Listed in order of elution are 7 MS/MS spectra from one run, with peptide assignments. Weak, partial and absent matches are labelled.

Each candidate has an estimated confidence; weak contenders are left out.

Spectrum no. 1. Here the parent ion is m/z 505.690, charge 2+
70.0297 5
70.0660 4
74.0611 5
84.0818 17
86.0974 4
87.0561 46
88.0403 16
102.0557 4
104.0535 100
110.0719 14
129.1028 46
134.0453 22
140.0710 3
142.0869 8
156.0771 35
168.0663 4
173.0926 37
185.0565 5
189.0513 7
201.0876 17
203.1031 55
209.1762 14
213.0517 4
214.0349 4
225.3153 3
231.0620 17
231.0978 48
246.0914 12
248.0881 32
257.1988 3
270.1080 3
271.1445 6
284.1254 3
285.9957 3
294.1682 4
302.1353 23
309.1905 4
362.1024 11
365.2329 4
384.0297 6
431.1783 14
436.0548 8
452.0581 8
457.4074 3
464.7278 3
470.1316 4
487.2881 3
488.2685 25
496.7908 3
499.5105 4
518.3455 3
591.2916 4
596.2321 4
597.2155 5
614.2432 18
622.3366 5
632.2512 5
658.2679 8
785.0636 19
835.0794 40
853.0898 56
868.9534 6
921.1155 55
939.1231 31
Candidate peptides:
1. TEAESNMND 95%
Mods: none | Bonds covered: 6 of 8 | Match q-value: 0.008
Identified fragments:
70.0297 5 unknown
70.0660 4 unknown
74.0611 5 a1
84.0818 17 unknown
86.0974 4 unknown
87.0561 46 imm N
88.0403 16 imm D
102.0557 4 imm E
104.0535 100 imm M
110.0719 14 unknown
129.1028 46 unknown
134.0453 22 y1
140.0710 3 unknown
142.0869 8 unknown
156.0771 35 unknown
168.0663 4 unknown
173.0926 37 unknown
185.0565 5 unknown
189.0513 7 unknown
201.0876 17 unknown
203.1031 55 a2
209.1762 14 unknown
213.0517 4 unknown
214.0349 4 unknown
225.3153 3 unknown
231.0620 17 y2-NH3
231.0978 48 b2
246.0914 12 unknown
248.0881 32 y2
257.1988 3 unknown
270.1080 3 unknown
271.1445 6 unknown
284.1254 3 b3-H2O
285.9957 3 unknown
294.1682 4 unknown
302.1353 23 b3
309.1905 4 unknown
362.1024 11 y3-NH3
365.2329 4 unknown
384.0297 6 unknown
431.1783 14 b4
436.0548 8 unknown
452.0581 8 unknown
457.4074 3 unknown
464.7278 3 unknown
470.1316 4 unknown
487.2881 3 unknown
488.2685 25 unknown
496.7908 3 unknown
499.5105 4 unknown
518.3455 3 unknown
591.2916 4 unknown
596.2321 4 unknown
597.2155 5 unknown
614.2432 18 b6-H2O
622.3366 5 unknown
632.2512 5 b6
658.2679 8 unknown
785.0636 19 unknown
835.0794 40 unknown
853.0898 56 unknown
868.9534 6 unknown
921.1155 55 unknown
939.1231 31 unknown

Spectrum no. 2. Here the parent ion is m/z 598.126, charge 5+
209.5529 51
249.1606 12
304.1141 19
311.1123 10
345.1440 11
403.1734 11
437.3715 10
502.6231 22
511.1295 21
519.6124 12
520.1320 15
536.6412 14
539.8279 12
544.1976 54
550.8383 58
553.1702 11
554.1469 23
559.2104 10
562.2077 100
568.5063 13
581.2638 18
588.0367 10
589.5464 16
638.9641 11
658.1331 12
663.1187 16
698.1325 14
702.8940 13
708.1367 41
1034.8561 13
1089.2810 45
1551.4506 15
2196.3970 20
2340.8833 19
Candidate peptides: none found

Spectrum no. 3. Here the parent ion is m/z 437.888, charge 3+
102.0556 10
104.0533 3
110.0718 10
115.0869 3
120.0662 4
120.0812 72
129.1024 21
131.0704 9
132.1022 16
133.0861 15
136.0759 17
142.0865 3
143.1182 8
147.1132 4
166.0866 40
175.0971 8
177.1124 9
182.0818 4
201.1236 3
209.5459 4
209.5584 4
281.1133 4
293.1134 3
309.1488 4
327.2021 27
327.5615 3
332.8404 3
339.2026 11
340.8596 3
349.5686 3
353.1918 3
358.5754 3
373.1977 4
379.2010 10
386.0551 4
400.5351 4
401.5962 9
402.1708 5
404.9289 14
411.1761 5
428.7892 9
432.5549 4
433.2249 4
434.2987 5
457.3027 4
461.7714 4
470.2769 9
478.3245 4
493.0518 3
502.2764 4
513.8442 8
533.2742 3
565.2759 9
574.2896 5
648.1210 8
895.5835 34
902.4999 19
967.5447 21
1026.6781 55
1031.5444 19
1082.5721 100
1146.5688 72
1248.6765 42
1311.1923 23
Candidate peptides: no reliable match

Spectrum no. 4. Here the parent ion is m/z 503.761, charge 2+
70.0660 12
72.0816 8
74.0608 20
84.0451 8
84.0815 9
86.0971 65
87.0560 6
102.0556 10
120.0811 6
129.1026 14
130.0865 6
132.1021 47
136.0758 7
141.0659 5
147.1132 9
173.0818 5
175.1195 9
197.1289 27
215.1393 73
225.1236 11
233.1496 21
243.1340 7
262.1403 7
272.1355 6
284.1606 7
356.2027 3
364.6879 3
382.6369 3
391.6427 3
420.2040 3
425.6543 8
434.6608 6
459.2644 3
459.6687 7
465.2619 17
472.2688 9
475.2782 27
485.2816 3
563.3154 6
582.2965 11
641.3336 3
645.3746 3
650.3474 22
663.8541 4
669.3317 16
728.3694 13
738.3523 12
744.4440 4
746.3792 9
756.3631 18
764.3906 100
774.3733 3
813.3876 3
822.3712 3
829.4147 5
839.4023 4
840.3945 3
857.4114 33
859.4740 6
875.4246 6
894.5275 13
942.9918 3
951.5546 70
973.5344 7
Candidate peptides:
1. ELNSRSSTL 95%
Mods: none | Bonds covered: 5 of 8 | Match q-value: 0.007
Identified fragments:
70.0660 12 unknown
72.0816 8 unknown
74.0608 20 imm T
84.0451 8 imm E-H2O
84.0815 9 unknown
86.0971 65 imm L/I
87.0560 6 imm N
102.0556 10 a1
120.0811 6 unknown
129.1026 14 unknown
130.0865 6 unknown
132.1021 47 y1
136.0758 7 unknown
141.0659 5 unknown
147.1132 9 unknown
173.0818 5 unknown
175.1195 9 unknown
197.1289 27 unknown
215.1393 73 a2
225.1236 11 b2-H2O
233.1496 21 y2
243.1340 7 b2
262.1403 7 unknown
272.1355 6 unknown
284.1606 7 unknown
356.2027 3 unknown
364.6879 3 unknown
382.6369 3 unknown
391.6427 3 unknown
420.2040 3 unknown
425.6543 8 unknown
434.6608 6 unknown
459.2644 3 unknown
459.6687 7 unknown
465.2619 17 unknown
472.2688 9 unknown
475.2782 27 unknown
485.2816 3 unknown
563.3154 6 y5
582.2965 11 b5-H2O
641.3336 3 unknown
645.3746 3 unknown
650.3474 22 y6
663.8541 4 unknown
669.3317 16 b6-H2O
728.3694 13 unknown
738.3523 12 unknown
744.4440 4 unknown
746.3792 9 y7-H2O
756.3631 18 b7-H2O
764.3906 100 y7
774.3733 3 b7
813.3876 3 unknown
822.3712 3 unknown
829.4147 5 unknown
839.4023 4 unknown
840.3945 3 unknown
857.4114 33 b8-H2O
859.4740 6 unknown
875.4246 6 b8
894.5275 13 unknown
942.9918 3 unknown
951.5546 70 unknown
973.5344 7 unknown

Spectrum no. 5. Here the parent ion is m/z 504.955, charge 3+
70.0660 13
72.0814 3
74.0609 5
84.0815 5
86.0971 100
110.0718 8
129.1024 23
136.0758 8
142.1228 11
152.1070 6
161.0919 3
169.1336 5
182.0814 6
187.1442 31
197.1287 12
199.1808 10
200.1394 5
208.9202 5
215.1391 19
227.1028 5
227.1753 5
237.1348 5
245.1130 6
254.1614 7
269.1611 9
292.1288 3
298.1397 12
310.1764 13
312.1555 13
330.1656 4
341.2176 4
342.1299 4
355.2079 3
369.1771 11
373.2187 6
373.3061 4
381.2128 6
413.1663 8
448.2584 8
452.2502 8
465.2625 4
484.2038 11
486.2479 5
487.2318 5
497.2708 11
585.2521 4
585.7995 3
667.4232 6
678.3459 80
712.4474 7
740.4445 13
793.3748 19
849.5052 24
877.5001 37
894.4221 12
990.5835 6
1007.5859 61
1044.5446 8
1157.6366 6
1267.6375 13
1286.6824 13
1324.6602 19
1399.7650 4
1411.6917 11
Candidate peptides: none found
Part of the spectrum fits: LTDPEAAKY (2+), giving y1 182.0814, b2 215.1391, y2 310.1764, b3 330.1656, y3 381.2128, y4 452.2502, y6 678.3459, y7 793.3748, y8 894.4221

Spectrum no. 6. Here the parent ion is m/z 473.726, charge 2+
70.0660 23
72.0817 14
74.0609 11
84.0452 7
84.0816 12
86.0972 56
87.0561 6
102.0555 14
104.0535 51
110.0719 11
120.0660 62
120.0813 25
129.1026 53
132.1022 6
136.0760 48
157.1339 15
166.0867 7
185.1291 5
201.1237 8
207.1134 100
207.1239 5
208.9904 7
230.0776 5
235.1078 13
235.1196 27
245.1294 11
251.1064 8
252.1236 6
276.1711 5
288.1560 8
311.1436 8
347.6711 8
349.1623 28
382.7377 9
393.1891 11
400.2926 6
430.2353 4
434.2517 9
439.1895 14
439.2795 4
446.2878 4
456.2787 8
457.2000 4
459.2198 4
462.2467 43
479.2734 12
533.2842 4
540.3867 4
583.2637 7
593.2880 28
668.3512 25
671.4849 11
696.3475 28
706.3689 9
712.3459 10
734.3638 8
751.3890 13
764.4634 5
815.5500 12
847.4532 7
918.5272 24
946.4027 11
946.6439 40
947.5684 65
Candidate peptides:
1. AYPHNLMT 50%
Identified fragments:
70.0660 23 imm P
72.0817 14 unknown
74.0609 11 imm T
84.0452 7 unknown
84.0816 12 unknown
86.0972 56 imm L/I
87.0561 6 imm N
102.0555 14 y1-H2O
104.0535 51 imm M
110.0719 11 imm H
120.0660 62 y1
120.0813 25 unknown
129.1026 53 unknown
132.1022 6 unknown
136.0760 48 imm Y
157.1339 15 unknown
166.0867 7 unknown
185.1291 5 unknown
201.1237 8 unknown
207.1134 100 a2
207.1239 5 unknown
208.9904 7 unknown
230.0776 5 unknown
235.1078 13 b2
235.1196 27 unknown
245.1294 11 unknown
251.1064 8 y2
252.1236 6 unknown
276.1711 5 unknown
288.1560 8 unknown
311.1436 8 unknown
347.6711 8 y6-H2O++
349.1623 28 int(PHN)
382.7377 9 unknown
393.1891 11 unknown
400.2926 6 unknown
430.2353 4 unknown
434.2517 9 unknown
439.1895 14 unknown
439.2795 4 unknown
446.2878 4 unknown
456.2787 8 unknown
457.2000 4 unknown
459.2198 4 unknown
462.2467 43 int(PHNL)
479.2734 12 unknown
533.2842 4 unknown
540.3867 4 unknown
583.2637 7 b5
593.2880 28 int(PHNLM)
668.3512 25 a6
671.4849 11 unknown
696.3475 28 b6
706.3689 9 unknown
712.3459 10 y6
734.3638 8 unknown
751.3890 13 unknown
764.4634 5 unknown
815.5500 12 unknown
847.4532 7 unknown
918.5272 24 unknown
946.4027 11 unknown
946.6439 40 unknown
947.5684 65 unknown

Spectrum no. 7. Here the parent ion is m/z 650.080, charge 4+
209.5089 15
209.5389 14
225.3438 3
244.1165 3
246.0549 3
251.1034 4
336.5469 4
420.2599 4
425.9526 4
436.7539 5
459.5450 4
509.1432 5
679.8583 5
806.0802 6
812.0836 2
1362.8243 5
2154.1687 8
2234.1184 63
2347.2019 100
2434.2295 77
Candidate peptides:
1. YSISQERFLDELEDEAKAARAR 60%
Identified fragments:
209.5089 15 unknown
209.5389 14 unknown
225.3438 3 unknown
244.1165 3 unknown
246.0549 3 unknown
251.1034 4 b2
336.5469 4 unknown
420.2599 4 unknown
425.9526 4 unknown
436.7539 5 y8++
459.5450 4 unknown
509.1432 5 unknown
679.8583 5 y12++
806.0802 6 unknown
812.0836 2 y21+++
1362.8243 5 unknown
2154.1687 8 unknown
2234.1184 63 y19
2347.2019 100 y20
2434.2295 77 y21

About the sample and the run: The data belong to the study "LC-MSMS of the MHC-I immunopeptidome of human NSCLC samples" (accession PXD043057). Sample origin: Homo sapiens. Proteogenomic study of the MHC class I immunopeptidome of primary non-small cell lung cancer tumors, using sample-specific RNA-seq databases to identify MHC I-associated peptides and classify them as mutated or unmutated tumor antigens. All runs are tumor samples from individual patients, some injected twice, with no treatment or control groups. Sample conditions: material: lung tumor tissue; clinical group: non-small cell lung carcinoma; extract: MHC class I immunoprecipitation (W6/32), eluted peptides. No protease step here; the peptides were measured undigested. Instrument | orbitrap.